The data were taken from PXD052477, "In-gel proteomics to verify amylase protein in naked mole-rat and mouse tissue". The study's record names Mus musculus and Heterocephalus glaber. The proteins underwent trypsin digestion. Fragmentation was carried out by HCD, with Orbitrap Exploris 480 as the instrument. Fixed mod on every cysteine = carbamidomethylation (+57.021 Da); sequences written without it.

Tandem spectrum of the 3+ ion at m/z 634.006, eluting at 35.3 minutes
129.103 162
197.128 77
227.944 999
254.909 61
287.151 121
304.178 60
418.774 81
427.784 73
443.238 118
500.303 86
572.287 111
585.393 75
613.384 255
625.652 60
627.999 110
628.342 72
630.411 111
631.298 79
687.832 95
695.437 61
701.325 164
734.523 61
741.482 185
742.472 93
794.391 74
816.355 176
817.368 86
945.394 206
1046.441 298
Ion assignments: 1046.441 [y(9)+] | 613.384 [b(5)+] | 945.394 [y(8)+] | 741.482 [b(6)+] | 816.355 [y(7)+] | 701.325 [y(6)+] | 287.151 [b(2)-NH3+] | 443.238 [y(4)+] | 572.287 [y(5)+] | 627.999 [p-H2O+++] | 500.303 [b(4)+] | 197.128 [internal PV] | 585.393 [a(5)+] | 427.784 [b(7)++] | 304.178 [b(2)+]
Rank 1: FRPVLKLTEDEEGNPR (confidence 99%)
Modified residues: none
Elemental formula: C83H134N24O27
Monoisotopic mass: 1898.9850 Da
Intensity explained: 50%
Cleavages seen: 10 of 15
Residues whose order the peaks leave open: F1-R2, P3-V4, G13-R16